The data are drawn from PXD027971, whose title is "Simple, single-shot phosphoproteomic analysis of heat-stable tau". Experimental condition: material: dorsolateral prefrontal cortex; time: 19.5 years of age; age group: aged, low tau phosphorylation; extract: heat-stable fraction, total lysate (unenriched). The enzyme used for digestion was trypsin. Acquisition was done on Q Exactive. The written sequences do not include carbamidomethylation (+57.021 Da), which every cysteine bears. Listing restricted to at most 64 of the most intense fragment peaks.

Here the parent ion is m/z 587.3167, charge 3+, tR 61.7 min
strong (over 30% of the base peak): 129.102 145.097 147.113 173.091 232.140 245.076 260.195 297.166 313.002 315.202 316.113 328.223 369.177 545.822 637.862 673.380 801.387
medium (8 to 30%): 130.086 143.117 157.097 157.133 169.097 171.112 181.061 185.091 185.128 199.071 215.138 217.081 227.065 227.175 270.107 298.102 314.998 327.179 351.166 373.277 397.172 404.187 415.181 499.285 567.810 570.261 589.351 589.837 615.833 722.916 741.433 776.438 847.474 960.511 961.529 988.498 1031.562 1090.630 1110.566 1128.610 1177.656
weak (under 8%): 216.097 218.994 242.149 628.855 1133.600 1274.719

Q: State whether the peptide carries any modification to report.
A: Yep: deamidation on N2.

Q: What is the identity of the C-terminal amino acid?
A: It is lysine (K).

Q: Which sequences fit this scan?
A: EN[+0.9840]AVAPSPVRAPAPSPAK
Confidence: 0.98
Competing matches: -

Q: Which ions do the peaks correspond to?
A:
129.102 → y1-H2O
130.086 → y1-NH3
143.117 → internal-AV-CO
147.113 → y1
157.097 → internal-PS-CO
169.097 → internal-AP
171.112 → internal-AV
185.091 → internal-PS
217.081 → a2
227.065 → b2-H2O
242.149 → internal-AVA
245.076 → b2
298.102 → b3-H2O
315.202 → y3
316.113 → b3
397.172 → b4-H2O
415.181 → b4
499.285 → y5
545.822 → y11++
628.855 → y13-H2O++
637.862 → y13++
673.380 → y14++
722.916 → y15++
1090.630 → y11
1177.656 → y12
1274.719 → y13

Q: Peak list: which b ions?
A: b2, b3 and b4.